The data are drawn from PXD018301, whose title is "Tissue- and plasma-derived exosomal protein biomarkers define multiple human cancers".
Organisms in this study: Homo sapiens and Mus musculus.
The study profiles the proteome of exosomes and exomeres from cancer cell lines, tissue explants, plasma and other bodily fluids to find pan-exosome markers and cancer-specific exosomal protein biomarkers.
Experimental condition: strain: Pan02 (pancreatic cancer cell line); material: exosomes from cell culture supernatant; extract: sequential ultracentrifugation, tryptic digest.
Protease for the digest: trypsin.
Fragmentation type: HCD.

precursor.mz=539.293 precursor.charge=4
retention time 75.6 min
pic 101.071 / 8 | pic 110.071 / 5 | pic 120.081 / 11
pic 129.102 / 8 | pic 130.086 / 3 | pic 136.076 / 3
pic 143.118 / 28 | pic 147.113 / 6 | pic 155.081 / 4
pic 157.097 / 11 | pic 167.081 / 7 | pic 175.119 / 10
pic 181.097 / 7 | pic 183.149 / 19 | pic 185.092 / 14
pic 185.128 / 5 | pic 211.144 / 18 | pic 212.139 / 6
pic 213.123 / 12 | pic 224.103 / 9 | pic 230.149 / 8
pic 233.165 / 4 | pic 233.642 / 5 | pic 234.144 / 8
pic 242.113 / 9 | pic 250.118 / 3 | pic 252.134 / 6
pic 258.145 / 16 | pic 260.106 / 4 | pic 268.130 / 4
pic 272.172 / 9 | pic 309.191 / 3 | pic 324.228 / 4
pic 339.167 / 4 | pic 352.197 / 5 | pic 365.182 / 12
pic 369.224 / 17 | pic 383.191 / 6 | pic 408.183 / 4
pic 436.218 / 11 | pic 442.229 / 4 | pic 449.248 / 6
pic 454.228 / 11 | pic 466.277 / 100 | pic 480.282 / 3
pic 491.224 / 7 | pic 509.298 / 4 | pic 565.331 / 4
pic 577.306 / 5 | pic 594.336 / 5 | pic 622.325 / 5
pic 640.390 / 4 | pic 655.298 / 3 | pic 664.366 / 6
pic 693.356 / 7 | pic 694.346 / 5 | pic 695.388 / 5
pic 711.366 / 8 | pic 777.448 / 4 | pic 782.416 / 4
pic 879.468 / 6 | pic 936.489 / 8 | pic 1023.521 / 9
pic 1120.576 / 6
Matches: {"[Carbamidomethyl]-LSPSPTAPILPSGPSTQPPPR": "70%"}
Fragment assignments: 101.071 imm. Q, 143.118 a1, 155.081 GP internal, 157.097 SP-CO internal, 167.081 SP-H2O internal, 175.119 y1, 183.149 PI-CO internal, 185.092 SP internal, 211.144 PI internal, 224.103 PSG-H2O internal, 230.149 a2, 233.642 y4(2+), 242.113 PSG internal, 258.145 b2, 272.172 y2, 324.228 PIL internal, 339.167 PSGP internal, 352.197 y3-NH3, 369.224 y3, 383.191 PSPT internal, 442.229 b4, 449.248 y4-NH3, 454.228 PSPTA internal, 466.277 y4, 480.282 PTAPI internal, 565.331 PILPSG internal, 577.306 y5-NH3, 594.336 y5, 622.325 b6-H2O, 693.356 b7-H2O, 695.388 y6, 711.366 b7, 782.416 y7, 879.468 y8, 936.489 y9, 1023.521 y10, 1120.576 y11